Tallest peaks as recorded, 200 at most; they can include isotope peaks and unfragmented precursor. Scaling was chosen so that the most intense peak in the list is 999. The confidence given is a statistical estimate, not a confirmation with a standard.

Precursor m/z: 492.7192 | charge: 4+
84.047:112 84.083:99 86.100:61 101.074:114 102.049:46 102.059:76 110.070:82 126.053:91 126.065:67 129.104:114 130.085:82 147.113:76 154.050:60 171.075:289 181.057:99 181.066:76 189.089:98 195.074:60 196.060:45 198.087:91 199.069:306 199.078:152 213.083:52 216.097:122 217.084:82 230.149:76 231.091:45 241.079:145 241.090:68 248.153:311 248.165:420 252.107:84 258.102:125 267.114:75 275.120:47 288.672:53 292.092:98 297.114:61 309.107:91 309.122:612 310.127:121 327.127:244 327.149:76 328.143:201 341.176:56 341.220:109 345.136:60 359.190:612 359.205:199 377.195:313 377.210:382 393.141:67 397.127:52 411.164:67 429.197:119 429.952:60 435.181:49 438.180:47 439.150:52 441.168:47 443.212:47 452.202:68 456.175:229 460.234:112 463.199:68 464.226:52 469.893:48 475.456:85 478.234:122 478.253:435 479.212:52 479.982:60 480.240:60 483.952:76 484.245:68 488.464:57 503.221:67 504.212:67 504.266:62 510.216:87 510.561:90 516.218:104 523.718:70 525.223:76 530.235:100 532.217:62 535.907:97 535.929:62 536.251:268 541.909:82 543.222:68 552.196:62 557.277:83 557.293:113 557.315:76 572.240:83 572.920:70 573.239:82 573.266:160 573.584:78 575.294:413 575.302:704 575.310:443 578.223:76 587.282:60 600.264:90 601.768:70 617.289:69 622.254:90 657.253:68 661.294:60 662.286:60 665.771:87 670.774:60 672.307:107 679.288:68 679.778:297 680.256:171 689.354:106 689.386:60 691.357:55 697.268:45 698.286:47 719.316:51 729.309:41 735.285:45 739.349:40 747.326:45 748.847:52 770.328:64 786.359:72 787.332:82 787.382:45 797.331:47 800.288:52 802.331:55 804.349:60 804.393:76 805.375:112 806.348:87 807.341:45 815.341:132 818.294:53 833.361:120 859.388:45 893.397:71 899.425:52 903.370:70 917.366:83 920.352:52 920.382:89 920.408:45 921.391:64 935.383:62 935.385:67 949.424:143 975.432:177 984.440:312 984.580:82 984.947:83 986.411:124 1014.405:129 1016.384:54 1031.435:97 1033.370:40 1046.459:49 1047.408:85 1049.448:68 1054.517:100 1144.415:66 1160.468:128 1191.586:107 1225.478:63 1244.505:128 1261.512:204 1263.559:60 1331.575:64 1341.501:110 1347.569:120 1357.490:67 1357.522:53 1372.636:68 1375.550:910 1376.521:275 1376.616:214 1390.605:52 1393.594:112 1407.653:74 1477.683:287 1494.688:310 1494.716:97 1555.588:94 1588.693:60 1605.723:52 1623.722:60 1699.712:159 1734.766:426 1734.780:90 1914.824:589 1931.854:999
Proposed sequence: ESQESSEHHLDNPTETK, 0.99
Modified residues: none
Monoisotopic mass: 1966.8504 Da
Explained intensity: 34%
Backbone bonds with an ion: 13 of 16
Protein's organism: Helicobacter pylori
Measured neutral mass: 1966.848 Da
Ions assigned: 1375.550 -> b(12)-H2O, 575.302 -> y(5), 359.190 -> y(3)-H2O, 478.253 -> y(4), 1734.766 -> y(15)-NH3, 248.165 -> y(2), 377.210 -> y(3), 984.440 -> p²⁺, 1494.688 -> y(13), 199.069 -> b(2)-H2O, 1477.683 -> y(13)-NH3, 1376.521 -> b(12)-NH3, 327.127 -> b(3)-H2O, 456.175 -> b(4)-H2O, 1261.512 -> b(11)-H2O, 129.104 -> y(1)-H2O, 557.293 -> y(5)-H2O, 460.234 -> y(4)-H2O, 1393.594 -> b(12), 672.307 -> y(6)-NH3, 1191.586 -> y(10), 689.354 -> y(6), 1054.517 -> y(9), 189.089 -> a(2), 984.947 -> p²⁺ 13C, 110.070 -> immonium H, 130.085 -> y(1)-NH3, 217.084 -> b(2), 541.909 -> y(14)³⁺, 787.332 -> y(7)-NH3, 230.149 -> y(2)-H2O, 147.113 -> y(1), 804.393 -> y(7), 1407.653 -> y(12), 786.359 -> y(7)-H2O, 86.100 -> immonium L/I, 587.282 -> y(10)-H2O²⁺, 345.136 -> b(3), 1623.722 -> y(14), 488.464 -> p-NH3⁴⁺, 1390.605 -> y(12)-NH3, 1605.723 -> y(14)-H2O, 469.893 -> y(12)³⁺, 739.349 -> y(13)-NH3²⁺

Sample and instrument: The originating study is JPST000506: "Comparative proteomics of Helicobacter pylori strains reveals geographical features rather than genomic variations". Conditions of this sample: organism: Helicobacter pylori. Cleavage enzyme: trypsin.